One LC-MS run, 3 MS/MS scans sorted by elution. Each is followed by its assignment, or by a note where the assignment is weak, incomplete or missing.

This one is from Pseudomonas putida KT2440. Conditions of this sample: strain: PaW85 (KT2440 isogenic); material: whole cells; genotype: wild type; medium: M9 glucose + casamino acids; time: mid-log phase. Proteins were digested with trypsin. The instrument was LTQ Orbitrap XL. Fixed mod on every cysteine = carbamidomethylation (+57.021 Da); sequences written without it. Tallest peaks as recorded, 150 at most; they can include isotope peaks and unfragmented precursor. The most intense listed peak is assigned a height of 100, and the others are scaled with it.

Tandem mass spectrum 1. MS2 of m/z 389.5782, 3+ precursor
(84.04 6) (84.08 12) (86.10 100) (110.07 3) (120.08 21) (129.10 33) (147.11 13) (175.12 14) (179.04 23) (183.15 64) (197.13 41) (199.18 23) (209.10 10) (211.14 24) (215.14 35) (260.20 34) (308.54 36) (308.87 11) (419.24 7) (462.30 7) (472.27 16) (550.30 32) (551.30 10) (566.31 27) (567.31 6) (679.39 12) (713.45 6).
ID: ELPIKLPDLK as its M+1 isotope [firm]
Modifications: none
Calculated mass: 1164.7118 Da
Matched intensity: 49%
Assignments: 147.11 is y1; 260.20 is y2; 472.27 is y4; 713.45 is y6; 462.30 is y8(2+); 308.54 is y8(3+); 129.10 is y1-H2O; 215.14 is a2; 84.04 is imm(E-H2O); 84.08 is imm(K-NH3); 86.10 is imm(L/I); 308.87 is y8(3+) M+1

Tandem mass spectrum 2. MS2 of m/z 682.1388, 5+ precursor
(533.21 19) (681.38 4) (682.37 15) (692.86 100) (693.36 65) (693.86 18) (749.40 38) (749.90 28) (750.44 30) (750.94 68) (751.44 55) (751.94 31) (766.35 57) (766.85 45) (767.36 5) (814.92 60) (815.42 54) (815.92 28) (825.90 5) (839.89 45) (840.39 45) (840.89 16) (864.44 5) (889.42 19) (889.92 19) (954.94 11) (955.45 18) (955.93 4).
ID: CTRDPGLRFENGQFVMIGLQQDNGRPLMR as its M+1 isotope [tentative]
Assignments: 692.86 is y12(2+); 749.40 is y13(2+); 814.92 is y14(2+); 864.44 is y15(2+); 533.21 is b4; 766.35 is b13(2+); 839.89 is b14(2+); 889.42 is b15(2+); 954.94 is b16(2+); 693.36 is y12(2+) M+1; 693.86 is y12(2+) M+2; 749.90 is y13(2+) M+1; 766.85 is b13(2+) M+1; 767.36 is b13(2+) M+2; 815.42 is y14(2+) M+1; 815.92 is y14(2+) M+2; 840.39 is b14(2+) M+1; 840.89 is b14(2+) M+2; 889.92 is b15(2+) M+1

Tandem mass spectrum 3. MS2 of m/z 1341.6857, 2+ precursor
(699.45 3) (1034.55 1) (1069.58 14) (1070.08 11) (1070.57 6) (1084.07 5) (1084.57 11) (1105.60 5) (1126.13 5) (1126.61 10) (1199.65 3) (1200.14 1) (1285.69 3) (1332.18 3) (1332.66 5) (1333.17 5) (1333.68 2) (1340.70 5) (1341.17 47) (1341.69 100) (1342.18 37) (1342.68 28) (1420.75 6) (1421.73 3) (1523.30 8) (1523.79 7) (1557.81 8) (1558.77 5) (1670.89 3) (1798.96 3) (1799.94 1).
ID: YTSYPTAVQLHSEVGSFDLLNALR as its M+1 isotope [good]
Modifications: none
Calculated mass: 2680.3497 Da
Matched intensity: 18%
Assignments: 699.45 is y6; 1105.60 is y10; 1420.75 is y13; 1557.81 is y14; 1670.89 is y15; 1798.96 is y16; 1084.07 is y20(2+); 1558.77 is b14-H2O; 1332.18 is precursor-H2O(2+); 1332.66 is precursor-NH3(2+); 1084.57 is y20(2+) M+1; 1333.17 is precursor-NH3(2+) M+1; 1333.68 is precursor-NH3(2+) M+2